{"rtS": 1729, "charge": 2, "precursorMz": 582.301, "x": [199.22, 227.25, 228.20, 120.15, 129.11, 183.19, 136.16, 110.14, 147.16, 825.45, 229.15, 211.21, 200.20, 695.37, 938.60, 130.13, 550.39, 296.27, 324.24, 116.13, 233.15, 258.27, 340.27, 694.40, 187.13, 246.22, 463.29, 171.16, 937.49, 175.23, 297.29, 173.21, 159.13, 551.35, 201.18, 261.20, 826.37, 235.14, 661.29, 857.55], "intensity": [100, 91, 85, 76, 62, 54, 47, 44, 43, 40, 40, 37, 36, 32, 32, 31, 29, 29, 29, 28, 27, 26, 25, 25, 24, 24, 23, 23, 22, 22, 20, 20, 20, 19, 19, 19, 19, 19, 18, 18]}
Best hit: LNLEGEDFVK, 0.90
Modified residues: none
Elemental formula: C52H82N12O18
Matched intensity: 21%
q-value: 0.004
Source protein: Acyl-coenzyme A oxidase (412020, A0A7M7TFA5)
Protein positions: 29-38
Protein's organism: Apis mellifera
Neutral mass: 1162.587 Da
Assignments: imm(F) = 120.15; y1-H2O+ = 129.11; y1+ = 147.16; b2-NH3+ = 211.21; y2+ = 246.22; b3-NH3+ = 324.24; y6+ = 694.40

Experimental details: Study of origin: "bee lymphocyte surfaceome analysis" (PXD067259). Species: Apis mellifera. Sample details: material: hemocytes; extract: cell-surface tryptic shaving peptides. Proteins were digested with trypsin. Recorded with HCD fragmentation (instrument: Orbitrap Exploris 240). MS2 resolution: low (0.5 m/z tolerance).